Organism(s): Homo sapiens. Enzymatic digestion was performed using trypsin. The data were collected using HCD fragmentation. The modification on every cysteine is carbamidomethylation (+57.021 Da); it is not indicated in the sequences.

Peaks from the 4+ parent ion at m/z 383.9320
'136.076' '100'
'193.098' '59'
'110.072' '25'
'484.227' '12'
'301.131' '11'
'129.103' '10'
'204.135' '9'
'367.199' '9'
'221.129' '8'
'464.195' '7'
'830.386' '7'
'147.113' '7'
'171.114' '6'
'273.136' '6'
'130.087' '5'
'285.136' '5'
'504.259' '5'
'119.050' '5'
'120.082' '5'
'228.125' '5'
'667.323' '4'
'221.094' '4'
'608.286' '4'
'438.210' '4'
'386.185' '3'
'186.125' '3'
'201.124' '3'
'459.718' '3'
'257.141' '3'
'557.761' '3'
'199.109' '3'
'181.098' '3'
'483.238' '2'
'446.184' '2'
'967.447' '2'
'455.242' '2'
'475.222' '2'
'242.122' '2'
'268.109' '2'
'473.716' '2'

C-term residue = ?
K = lysine.

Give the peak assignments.
* 147.11 = y1 +K
* 204.14 = y2 +G
* 367.20 = y3 +Y
* 504.26 = y4 +H
* 667.32 = y5 +Y
* 830.39 = y6 +Y
* 967.45 = y7 +H
* 484.23 = y7(2+)
* 557.76 = y8(2+) +F
* 608.29 = y9(2+) +T
* 438.21 = y10(3+) +P
* 221.09 = b2 +GY
* 129.10 = y1-18
* 130.09 = y1-17
* 186.13 = y2-18
* 193.10 = a2
* 171.11 = internal PT-28
* 181.10 = internal PT-18
* 199.11 = internal PT
* 257.14 = internal FH-28
* 273.14 = internal HY-28
* 285.14 = internal FH
* 301.13 = internal HY
* 386.19 = internal TFH
* 464.20 = internal HYY
* 483.24 = internal PTFH
* 110.07 = Imm-H
* 120.08 = Imm-F
* 136.08 = Imm-Y

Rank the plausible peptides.
GYPTFHYYHYGK
Posterior probability: 0.99